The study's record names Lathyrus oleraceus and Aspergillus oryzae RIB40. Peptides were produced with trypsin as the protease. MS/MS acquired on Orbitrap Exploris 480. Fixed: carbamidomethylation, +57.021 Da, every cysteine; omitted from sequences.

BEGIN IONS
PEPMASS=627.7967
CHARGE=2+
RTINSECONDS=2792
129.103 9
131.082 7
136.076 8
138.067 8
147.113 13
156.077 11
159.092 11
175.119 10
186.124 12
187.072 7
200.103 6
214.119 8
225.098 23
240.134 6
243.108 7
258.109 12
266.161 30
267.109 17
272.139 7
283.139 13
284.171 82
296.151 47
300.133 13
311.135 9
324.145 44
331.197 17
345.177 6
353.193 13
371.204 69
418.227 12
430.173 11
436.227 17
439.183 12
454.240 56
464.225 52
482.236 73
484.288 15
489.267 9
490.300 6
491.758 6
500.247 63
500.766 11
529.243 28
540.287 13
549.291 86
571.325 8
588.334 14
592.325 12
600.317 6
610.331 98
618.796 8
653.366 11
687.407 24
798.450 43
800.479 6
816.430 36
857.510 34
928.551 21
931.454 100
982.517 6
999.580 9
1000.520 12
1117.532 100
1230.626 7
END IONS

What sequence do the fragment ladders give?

The precursor's neutral mass is 1253.579 Da, given m/z 627.7967 and charge 2+.

We read the y series from the C-terminus, starting from water plus a proton (19.018):
y1 175.119: +156.101 = R
y ion 490.300: +315.181 = an unread stretch
y ion 653.366: +163.066 = Y
y ion 816.430: +163.064 = Y
y ion 931.454: +115.024 = D
y ion 1117.532: +186.078 = W
From the end of the y ladder to the whole peptide (MH+): 137.05 = H

These steps get as far as HWDYY[gap 315.181]R, leaving the gaps open.

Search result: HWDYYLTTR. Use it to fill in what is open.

The gap of 315.181 is LTT, calculated 315.179.
The whole peptide comes to 1253.583 Da, against 1253.579 measured.

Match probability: 0.99
Annotation:
136.08: immonium Y
159.09: immonium W
175.12: y1
296.15: a2
324.15: b2
490.30: y4
618.80: prec-H2O^2
653.37: y5
816.43: y6
931.45: y7
1117.53: y8